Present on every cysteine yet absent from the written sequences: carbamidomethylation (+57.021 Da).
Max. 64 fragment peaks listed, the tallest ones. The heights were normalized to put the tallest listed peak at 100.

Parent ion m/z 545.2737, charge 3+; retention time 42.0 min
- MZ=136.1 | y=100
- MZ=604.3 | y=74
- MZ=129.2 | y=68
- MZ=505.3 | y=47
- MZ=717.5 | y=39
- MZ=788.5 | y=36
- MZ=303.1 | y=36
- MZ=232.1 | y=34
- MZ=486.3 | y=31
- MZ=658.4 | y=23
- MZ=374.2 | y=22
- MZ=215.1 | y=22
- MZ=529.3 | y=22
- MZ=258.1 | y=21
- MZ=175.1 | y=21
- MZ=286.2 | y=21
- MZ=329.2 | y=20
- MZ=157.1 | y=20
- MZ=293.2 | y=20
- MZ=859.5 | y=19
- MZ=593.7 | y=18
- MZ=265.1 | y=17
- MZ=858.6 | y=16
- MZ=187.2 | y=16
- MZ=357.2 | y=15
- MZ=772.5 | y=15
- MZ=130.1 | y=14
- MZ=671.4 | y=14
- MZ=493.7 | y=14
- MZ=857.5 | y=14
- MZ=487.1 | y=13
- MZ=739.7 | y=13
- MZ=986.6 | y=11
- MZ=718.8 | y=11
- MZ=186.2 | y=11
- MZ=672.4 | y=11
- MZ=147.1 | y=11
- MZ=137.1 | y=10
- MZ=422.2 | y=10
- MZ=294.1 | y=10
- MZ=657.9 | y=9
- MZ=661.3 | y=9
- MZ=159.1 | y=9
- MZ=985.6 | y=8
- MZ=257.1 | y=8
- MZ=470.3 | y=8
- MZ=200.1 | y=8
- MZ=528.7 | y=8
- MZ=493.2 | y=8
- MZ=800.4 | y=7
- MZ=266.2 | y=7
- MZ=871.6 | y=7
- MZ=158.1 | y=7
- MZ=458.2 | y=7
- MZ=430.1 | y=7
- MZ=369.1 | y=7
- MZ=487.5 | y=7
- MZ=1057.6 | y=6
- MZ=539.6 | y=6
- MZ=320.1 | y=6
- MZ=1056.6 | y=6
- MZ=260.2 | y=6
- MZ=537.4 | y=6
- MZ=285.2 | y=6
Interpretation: GVYEEAGAGEGKPTIR
How sure: almost certain
Not ruled out: none found
Modifications: none
Formula: C70H112N20O25
Calculated monoisotopic mass: 1632.8107 Da
Bond coverage: 10 of 15
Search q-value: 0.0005
Protein match: Flavin reductase like domain-containing protein (AB1Y20_000628, A0AB34KAY5)
Location: 199-214
Identified fragments:
129.2 → a(2)
136.1 → Imm-Y
157.1 → b(2)
175.1 → y(1)
320.1 → b(3)
486.3 → y(4)
493.7 → y(10)++ or y(14)+++
529.3 → y(11)++
539.6 → precursor-H2O+++
593.7 → y(12)++
657.9 → y(13)++
671.4 → y(6)
739.7 → y(14)++
800.4 → y(7)
857.5 → y(8)
985.6 → y(10)
1056.6 → y(11)

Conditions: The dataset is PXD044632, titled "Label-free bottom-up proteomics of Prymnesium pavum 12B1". Material from Prymnesium parvum was analysed. The digestion used trypsin. Spectra were recorded on Orbitrap Fusion using HCD fragmentation. MS2 resolution: low (0.5 m/z tolerance).